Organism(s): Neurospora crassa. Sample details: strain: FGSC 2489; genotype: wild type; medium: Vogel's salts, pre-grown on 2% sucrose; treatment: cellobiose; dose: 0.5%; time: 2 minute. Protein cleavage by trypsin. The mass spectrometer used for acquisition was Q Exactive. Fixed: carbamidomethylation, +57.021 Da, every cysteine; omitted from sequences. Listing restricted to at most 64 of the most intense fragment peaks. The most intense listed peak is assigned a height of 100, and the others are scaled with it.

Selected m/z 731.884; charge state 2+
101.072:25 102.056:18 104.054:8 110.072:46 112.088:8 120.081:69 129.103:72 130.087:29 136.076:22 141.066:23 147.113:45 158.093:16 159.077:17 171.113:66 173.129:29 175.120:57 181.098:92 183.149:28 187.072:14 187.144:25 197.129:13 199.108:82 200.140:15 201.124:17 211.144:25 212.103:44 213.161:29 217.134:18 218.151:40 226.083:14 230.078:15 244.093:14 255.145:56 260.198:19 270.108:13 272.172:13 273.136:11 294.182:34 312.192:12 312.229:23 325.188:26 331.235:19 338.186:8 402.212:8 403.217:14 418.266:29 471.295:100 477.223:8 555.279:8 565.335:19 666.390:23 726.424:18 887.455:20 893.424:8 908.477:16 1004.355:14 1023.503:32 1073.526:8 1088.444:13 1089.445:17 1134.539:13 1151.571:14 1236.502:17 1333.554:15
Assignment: PTLQDNQTFSLAK (prob. 0.99)
PTMs: none
Formula: C64H103N17O22
Calculated mass: 1461.7464 Da
Bonds covered: 10 of 12
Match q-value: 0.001
From protein: 5-methyltetrahydropteroyltriglutamate--homocysteine S-methyltransferase (met-8, Q1K5P6)
Species: Neurospora crassa
Observed mass: 1461.753 Da
Order taken from the database: P1-T2, N6-Q7
Ions assigned: y1 +K (147.11), y2 +A (218.15), y3 +L (331.24), y4 +S (418.27), y5 +F (565.34), y6 +T (666.39), y8 +NQ (908.48), y9 +D (1023.50), y10 +Q (1151.57), b2 +PT (199.11), b3 +L (312.19), b5 +QD (555.28), y1-H2O (129.10), y1-NH3 (130.09), y2-H2O (200.14), y2-NH3 (201.12), y10-NH3 (1134.54), b2-H2O (181.10), b3-H2O (294.18), a2 (171.11), Imm-Q (101.07), Imm-F (120.08)